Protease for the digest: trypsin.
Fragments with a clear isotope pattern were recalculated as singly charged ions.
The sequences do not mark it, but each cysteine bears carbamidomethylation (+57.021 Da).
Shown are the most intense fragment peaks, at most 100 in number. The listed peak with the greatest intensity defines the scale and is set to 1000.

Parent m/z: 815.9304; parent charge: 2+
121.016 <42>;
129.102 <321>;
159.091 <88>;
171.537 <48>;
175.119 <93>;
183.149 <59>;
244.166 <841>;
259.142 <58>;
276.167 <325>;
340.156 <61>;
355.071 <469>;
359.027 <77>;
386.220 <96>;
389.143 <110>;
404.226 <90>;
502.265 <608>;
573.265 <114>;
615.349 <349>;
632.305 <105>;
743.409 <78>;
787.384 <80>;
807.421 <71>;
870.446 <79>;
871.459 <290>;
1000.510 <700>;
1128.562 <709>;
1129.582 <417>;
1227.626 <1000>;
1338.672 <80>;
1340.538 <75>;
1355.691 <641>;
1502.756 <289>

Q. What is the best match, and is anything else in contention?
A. KFQVQEQQLPETR - 99%

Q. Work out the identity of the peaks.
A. 175.119 y1+; 502.265 y4+; 615.349 y5+; 743.409 y6+; 871.459 y7+; 1000.510 y8+; 1128.562 y9+; 1227.626 y10+; 1502.756 y12+; 276.167 b2+; 404.226 b3+; 1129.582 b9+; 1355.691 b11+; 259.142 b2-NH3+; 386.220 b3-H2O+; 870.446 b7-H2O+; 1338.672 b11-NH3+; 807.421 precursor-NH3++

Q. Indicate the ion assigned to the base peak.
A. m/z 1227.626 represents y10+, namely the last 10 residues (VQEQQLPETR), charge 1+.

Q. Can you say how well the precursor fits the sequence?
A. m/z calculated: 815.9310. Resulting error: -0.7 ppm.

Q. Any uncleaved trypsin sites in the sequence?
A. It contains 1, located after K1.

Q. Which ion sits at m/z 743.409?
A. m/z 743.409 is y6+: the last 6 residues (QLPETR), charge 1+.